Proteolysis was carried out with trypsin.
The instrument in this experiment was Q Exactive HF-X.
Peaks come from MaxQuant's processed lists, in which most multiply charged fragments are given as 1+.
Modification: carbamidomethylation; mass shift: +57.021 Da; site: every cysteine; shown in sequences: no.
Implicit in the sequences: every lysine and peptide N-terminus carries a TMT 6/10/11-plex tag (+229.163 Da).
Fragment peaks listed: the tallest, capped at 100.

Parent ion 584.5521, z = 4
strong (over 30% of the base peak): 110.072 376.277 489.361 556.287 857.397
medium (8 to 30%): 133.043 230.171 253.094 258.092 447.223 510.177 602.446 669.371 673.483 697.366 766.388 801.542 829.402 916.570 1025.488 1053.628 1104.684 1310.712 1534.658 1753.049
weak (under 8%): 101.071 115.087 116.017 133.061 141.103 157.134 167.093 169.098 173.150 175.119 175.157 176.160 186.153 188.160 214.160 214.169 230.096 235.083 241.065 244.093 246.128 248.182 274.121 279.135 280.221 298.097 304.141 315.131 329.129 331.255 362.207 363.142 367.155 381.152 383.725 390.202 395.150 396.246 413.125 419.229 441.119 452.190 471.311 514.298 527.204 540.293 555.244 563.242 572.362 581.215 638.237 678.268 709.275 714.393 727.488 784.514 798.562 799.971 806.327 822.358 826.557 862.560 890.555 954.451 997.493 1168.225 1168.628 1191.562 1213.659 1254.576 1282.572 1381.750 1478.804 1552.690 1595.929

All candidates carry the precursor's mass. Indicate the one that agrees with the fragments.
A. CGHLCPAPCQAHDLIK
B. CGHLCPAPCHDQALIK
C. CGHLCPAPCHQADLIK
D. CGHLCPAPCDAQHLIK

Final answer: B, CGHLCPAPCHDQALIK.

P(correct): 99%
Peak annotations:
- 101.07: Imm-Q
- 110.07: Imm-H
- 133.04: Imm-C(cam)
- 141.10: int. PA-CO
- 169.10: int. PA
- 230.10: int. CP-CO
- 230.17: intact tag
- 244.09: int. DQ
- 246.13: int. LC-CO
- 253.09: int. HD
- 258.09: int. CP
- 274.12: int. LC
- 298.10: int. CH
- 315.13: int. DQA
- 329.13: int. CPA
- 362.21: a1
- 376.28: y1
- 381.15: int. HDQ
- 390.20: b1
- 395.15: int. PCH
- 413.13: int. CHD
- 419.23: a2
- 447.22: b2
- 452.19: int. HDQA
- 489.36: y2
- 510.18: int. PCHD
- 556.29: a3
- 563.24: int. PAPCH
- 602.45: y3
- 638.24: int. PCHDQ
- 669.37: a4
- 673.48: y4
- 678.27: int. PAPCHD
- 697.37: b4
- 709.28: int. PCHDQA
- 784.51: y5-NH3
- 801.54: y5
- 829.40: a5
- 857.40: b5
- 916.57: y6
- 954.45: b6
- 997.49: a7
- 1025.49: b7
- 1053.63: y7
- 1213.66: y8
- 1254.58: a9
- 1282.57: b9
- 1310.71: y9
- 1381.75: y10
- 1478.80: y11
- 1534.66: b11